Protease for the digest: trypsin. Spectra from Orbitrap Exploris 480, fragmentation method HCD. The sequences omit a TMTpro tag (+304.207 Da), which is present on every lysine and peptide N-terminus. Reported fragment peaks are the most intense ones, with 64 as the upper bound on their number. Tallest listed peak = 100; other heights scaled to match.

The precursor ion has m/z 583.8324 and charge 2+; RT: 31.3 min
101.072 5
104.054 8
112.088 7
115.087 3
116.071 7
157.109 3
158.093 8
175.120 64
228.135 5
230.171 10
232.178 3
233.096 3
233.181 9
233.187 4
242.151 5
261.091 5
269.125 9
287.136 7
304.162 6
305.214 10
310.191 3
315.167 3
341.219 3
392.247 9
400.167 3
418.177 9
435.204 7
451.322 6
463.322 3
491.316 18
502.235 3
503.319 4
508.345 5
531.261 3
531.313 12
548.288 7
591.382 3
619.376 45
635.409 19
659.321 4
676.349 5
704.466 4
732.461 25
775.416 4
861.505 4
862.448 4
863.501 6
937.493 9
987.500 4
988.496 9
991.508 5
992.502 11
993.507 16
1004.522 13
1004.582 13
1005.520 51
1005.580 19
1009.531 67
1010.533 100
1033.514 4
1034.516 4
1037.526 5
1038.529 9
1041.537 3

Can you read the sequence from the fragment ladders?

Precursor m/z = 583.8324, charge = 2+, neutral mass = 1165.650 Da.

y series, C-terminal residue first, counted from water plus a proton (19.018):
y1 175.120: +156.102 = R
y2 304.162: +129.042 = E
y3 435.204: +131.042 = M
y4 548.288: +113.084 = L/I
y5 676.349: +128.061 = Q
y6 775.416: +99.067 = V
Last y ion to MH+: 391.24 = S with the terminal +304.21

Reading the b ions from the N-terminus, with a proton (1.007) as the start:
b1 392.247: +391.240 = S with the terminal +304.21
b2 491.316: +99.069 = V
b3 619.376: +128.060 = Q
b4 732.461: +113.085 = L/I
b5 863.501: +131.040 = M
End of the b ladder to MH+ - H2O: 285.15 = possibly E + R, or V + W

Record: peptide SVQLMER, matched; mass 1165.645 Da, calculated. Caveat: nothing in these steps tells L from I.

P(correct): 99%
Annotated peaks: immonium Q = 101.072; immonium M = 104.054; immonium R-NH3 = 112.088; y1-H2O = 157.109; y1-NH3 = 158.093; y1 = 175.120; y2-NH3 = 287.136; y2 = 304.162; cleaved tag = 305.214; VQL internal = 341.219; b1 = 392.247; y3-NH3 = 418.177; y3 = 435.204; a2 = 463.322; b2 = 491.316; QLME internal = 502.235; y4-NH3 = 531.261; y4 = 548.288; a3 = 591.382; b3 = 619.376; y5-NH3 = 659.321; y5 = 676.349; a4 = 704.466; b4 = 732.461; y6 = 775.416; b5 = 863.501